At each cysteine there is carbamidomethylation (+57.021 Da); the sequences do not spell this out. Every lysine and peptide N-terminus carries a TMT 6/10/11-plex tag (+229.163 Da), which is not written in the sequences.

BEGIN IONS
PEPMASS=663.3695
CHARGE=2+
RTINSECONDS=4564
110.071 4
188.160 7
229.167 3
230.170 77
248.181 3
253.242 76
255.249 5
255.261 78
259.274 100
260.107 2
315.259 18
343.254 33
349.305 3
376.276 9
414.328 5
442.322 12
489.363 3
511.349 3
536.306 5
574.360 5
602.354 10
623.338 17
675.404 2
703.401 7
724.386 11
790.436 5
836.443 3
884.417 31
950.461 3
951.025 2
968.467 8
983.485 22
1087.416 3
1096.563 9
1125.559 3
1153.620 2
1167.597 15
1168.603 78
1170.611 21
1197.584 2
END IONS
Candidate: LVCTSCK, 99%
Modifications: only the fixed ones | Precursor mass error: -0.3 ppm | Matched intensity: 38% | Bonds covered: 6 of 6 | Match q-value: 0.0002 | Protein match: Brain tumor protein (MGAL_10B029745, A0A8B6DBJ6) | Taxon: Mytilus galloprovincialis | Measured neutral mass: 1324.724 Da
Peak identities:
- whole tag, 230.17
- a1, 315.26
- b1, 343.25
- y1, 376.28
- a2, 414.33
- b2, 442.32
- y2, 536.31
- a3, 574.36
- b3, 602.35
- y3, 623.34
- a4, 675.40
- b4, 703.40
- y4, 724.39
- b5, 790.44
- y5, 884.42
- b6, 950.46
- y6, 983.49

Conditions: The sample was prepared from Mytilus galloprovincialis. Digestion of the proteins employed trypsin. Instrument of acquisition: LTQ Orbitrap Elite.